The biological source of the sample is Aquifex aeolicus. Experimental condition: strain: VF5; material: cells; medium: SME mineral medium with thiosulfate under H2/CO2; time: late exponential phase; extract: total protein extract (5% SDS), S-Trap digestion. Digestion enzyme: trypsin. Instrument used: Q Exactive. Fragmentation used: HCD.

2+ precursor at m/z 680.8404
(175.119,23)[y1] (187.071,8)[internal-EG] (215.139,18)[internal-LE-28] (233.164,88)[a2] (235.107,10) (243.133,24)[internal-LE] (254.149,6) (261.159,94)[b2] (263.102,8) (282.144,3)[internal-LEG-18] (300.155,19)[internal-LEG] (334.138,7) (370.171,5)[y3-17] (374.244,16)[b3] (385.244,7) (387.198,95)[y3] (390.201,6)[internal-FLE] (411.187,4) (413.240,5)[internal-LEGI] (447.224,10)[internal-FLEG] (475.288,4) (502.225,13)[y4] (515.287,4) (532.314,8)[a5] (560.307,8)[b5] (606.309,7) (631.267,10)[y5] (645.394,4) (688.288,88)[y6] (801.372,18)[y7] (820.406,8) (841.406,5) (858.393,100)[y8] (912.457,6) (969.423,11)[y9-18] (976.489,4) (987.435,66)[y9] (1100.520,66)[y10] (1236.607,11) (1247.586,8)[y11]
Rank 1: LFLEGIGEDPDR
Confidence: confident, 99%
Mods: none; Mass error: -0.6 ppm; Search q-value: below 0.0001; Protein: GTP cyclohydrolase 1 (folE, O66603); Location: 14-25; Protein's organism: Aquifex aeolicus; Measured neutral mass: 1359.666 Da; Stretches of unproven order: P10-D11